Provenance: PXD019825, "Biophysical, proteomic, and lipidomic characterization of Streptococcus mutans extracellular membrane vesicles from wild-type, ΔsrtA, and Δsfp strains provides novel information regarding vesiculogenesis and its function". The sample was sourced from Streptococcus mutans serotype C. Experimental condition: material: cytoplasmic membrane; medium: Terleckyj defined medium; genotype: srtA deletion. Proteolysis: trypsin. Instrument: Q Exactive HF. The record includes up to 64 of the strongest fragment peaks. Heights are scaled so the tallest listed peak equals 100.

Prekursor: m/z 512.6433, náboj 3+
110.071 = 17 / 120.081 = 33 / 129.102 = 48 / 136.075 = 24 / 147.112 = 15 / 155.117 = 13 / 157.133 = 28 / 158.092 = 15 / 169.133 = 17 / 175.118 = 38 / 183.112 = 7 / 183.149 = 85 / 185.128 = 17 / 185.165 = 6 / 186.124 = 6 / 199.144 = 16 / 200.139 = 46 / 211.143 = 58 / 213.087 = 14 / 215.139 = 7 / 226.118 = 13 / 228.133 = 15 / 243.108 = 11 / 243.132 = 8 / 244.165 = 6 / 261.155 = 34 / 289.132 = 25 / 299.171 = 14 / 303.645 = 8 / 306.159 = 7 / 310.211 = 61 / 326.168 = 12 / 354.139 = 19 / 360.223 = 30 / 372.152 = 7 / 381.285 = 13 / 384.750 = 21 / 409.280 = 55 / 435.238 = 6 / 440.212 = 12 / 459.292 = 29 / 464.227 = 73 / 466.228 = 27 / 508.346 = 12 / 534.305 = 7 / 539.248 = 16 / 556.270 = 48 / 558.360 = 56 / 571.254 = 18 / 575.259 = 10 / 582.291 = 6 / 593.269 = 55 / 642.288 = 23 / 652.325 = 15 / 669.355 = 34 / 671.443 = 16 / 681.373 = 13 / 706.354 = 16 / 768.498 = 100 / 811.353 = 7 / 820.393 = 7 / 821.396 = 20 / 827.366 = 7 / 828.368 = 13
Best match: ALEQNLVPIVVVNK [0.99]
Mods: none
Formula: C70H122N18O20
Calculated monoisotopic mass: 1534.9083 Da
Neutral mass: 1534.908 Da
Order not shown by the fragments: A1-L2, E3-N5
Annotated peaks:
* 768.498 = y7
* 310.211 = internal LVP
* 558.360 = y5
* 409.280 = internal VPIV
* 556.270 = b5
* 129.102 = y1-18
* 261.155 = y2
* 669.355 = b6
* 360.223 = y3
* 459.292 = y4
* 157.133 = a2
* 384.750 = y7^2
* 354.139 = internal EQN-18
* 185.128 = b2
* 671.443 = y6
* 539.248 = b5-17
* 652.325 = b6-17
* 147.112 = y1
* 508.346 = internal PIVVV
* 372.152 = internal EQN
Probable second peptide in the scan: MPDLNAANLESAMR/3 at m/z 511.58, with y1 175.118, y2 306.159, y4 464.227, b5 571.254, y5 593.269, b6 642.288, y6 706.354, y7 820.393, b8 827.366